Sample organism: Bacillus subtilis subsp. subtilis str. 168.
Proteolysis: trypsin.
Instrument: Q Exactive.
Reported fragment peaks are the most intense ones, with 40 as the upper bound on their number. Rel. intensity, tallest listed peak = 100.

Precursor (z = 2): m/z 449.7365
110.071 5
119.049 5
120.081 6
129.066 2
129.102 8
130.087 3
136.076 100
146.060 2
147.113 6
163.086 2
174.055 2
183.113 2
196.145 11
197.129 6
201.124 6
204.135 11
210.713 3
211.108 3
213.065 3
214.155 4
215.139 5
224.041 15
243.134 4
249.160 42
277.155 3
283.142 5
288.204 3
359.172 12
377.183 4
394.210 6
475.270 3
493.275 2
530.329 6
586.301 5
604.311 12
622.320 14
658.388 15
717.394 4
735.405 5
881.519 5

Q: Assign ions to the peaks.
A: 147.113 -> y1 +K; 204.135 -> y2 +G; 394.210 -> y3 +W[Trp->Kynurenin]; 493.275 -> y4 +V; 622.320 -> y5 +E; 735.405 -> y6 +I; 277.155 -> b2 +YI; 129.102 -> y1-H2O; 130.087 -> y1-NH3; 377.183 -> y3-NH3; 475.270 -> y4-H2O; 604.311 -> y5-H2O; 717.394 -> y6-H2O; 249.160 -> a2; 215.139 -> int. IE-CO; 243.134 -> int. IE; 136.076 -> Imm-Y

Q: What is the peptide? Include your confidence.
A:
1. YIEVW[Trp->Kynurenin]GK, fairly high

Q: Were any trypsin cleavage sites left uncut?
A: Zero.

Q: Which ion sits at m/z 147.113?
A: m/z: 147.113 | Ion: y1 | Description: the last residue (K), charge 1+

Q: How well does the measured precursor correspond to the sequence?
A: The m/z calculates to 449.7371, so the error is -1.3 ppm.

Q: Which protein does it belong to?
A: NADPH-dependent 7-cyano-7-deazaguanine reductase (queF, O31678), residues 116 to 122.